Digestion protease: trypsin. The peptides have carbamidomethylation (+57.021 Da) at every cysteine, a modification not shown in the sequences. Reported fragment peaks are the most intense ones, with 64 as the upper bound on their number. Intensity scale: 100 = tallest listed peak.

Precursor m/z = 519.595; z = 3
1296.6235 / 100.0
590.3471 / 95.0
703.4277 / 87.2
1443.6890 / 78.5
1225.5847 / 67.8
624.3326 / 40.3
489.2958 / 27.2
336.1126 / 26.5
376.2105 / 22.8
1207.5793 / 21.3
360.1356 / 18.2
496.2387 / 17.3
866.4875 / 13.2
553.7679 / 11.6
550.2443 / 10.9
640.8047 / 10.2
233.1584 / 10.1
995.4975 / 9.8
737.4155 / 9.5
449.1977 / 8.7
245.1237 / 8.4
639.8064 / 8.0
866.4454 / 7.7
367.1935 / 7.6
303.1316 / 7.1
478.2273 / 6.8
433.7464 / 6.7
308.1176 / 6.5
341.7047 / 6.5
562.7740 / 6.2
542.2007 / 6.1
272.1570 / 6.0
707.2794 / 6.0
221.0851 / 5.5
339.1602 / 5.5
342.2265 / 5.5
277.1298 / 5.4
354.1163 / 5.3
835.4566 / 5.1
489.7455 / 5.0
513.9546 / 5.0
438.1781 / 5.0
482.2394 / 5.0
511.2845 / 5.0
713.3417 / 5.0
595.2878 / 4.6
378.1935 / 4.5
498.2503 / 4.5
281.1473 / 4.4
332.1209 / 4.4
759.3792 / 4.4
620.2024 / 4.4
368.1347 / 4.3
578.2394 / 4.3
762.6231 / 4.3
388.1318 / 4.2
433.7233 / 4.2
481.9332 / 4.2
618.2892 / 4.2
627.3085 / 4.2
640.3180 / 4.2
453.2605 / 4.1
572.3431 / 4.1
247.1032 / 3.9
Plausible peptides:
#1 IFATEEEIKEYGK, probability 99%
Modifications: none
Molecular formula: C71H109N15O24
Calculated mass: 1555.7770 Da
Matched intensity: 48%
Residues the ladder does not order: Y11-K13
Peak assignments:
1296.6235 / 100.0 "y11"
590.3471 / 95.0 "?"
703.4277 / 87.2 "?"
1443.6890 / 78.5 "y12"
1225.5847 / 67.8 "y10"
624.3326 / 40.3 "y5"
489.2958 / 27.2 "?"
336.1126 / 26.5 "?"
376.2105 / 22.8 "?"
1207.5793 / 21.3 "y10-H2O"
360.1356 / 18.2 "TEE internal"
496.2387 / 17.3 "y4"
866.4875 / 13.2 "?"
553.7679 / 11.6 "y9-H2O 2+"
550.2443 / 10.9 "?"
640.8047 / 10.2 "?"
233.1584 / 10.1 "?"
995.4975 / 9.8 "y8"
737.4155 / 9.5 "y6"
449.1977 / 8.7 "FATE internal"
245.1237 / 8.4 "?"
639.8064 / 8.0 "y11-H2O 2+"
866.4454 / 7.7 "y7"
367.1935 / 7.6 "y3"
303.1316 / 7.1 "?"
478.2273 / 6.8 "y4-H2O"
433.7464 / 6.7 "?"
308.1176 / 6.5 "?"
341.7047 / 6.5 "?"
562.7740 / 6.2 "y9 2+"
542.2007 / 6.1 "?"
272.1570 / 6.0 "?"
707.2794 / 6.0 "?"
221.0851 / 5.5 "?"
339.1602 / 5.5 "?"
342.2265 / 5.5 "?"
277.1298 / 5.4 "?"
354.1163 / 5.3 "?"
835.4566 / 5.1 "?"
489.7455 / 5.0 "y8-NH3 2+"
513.9546 / 5.0 "?"
438.1781 / 5.0 "?"
482.2394 / 5.0 "?"
511.2845 / 5.0 "?"
713.3417 / 5.0 "y12-H2O 2+"
595.2878 / 4.6 "?"
378.1935 / 4.5 "?"
498.2503 / 4.5 "y8 2+"
281.1473 / 4.4 "?"
332.1209 / 4.4 "?"
759.3792 / 4.4 "?"
620.2024 / 4.4 "?"
368.1347 / 4.3 "?"
578.2394 / 4.3 "?"
762.6231 / 4.3 "?"
388.1318 / 4.2 "EEE internal"
433.7233 / 4.2 "?"
481.9332 / 4.2 "?"
618.2892 / 4.2 "?"
627.3085 / 4.2 "?"
640.3180 / 4.2 "?"
453.2605 / 4.1 "?"
572.3431 / 4.1 "?"
247.1032 / 3.9 "?"